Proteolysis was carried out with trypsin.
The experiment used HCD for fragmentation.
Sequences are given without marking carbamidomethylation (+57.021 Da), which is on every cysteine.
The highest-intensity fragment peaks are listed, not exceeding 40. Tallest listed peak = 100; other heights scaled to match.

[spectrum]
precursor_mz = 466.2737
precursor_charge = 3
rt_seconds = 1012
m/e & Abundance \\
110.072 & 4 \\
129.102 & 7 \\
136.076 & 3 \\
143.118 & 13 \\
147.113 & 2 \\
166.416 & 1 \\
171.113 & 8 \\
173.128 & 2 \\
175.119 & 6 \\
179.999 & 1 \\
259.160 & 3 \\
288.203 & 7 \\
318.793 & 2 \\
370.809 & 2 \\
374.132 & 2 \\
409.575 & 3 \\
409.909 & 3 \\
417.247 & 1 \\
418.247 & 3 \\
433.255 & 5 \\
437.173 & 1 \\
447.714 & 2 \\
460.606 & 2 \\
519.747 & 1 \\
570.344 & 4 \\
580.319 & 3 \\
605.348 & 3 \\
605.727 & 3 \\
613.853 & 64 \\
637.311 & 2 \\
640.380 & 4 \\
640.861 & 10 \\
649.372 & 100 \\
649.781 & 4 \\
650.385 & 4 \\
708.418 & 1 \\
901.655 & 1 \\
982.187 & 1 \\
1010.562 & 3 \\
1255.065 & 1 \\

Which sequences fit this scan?
* VASFRKKYELR [0.99]

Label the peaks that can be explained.
136.08 is imm. Y; 143.12 is a2; 171.11 is b2; 175.12 is y1; 288.20 is y2; 409.58 is y9(3+); 409.91 is y9(3+) isotope; 417.25 is y3; 570.34 is y8(2+); 605.35 is y9-NH3(2+); 613.85 is y9(2+); 640.86 is y10-NH3(2+); 649.37 is y10(2+)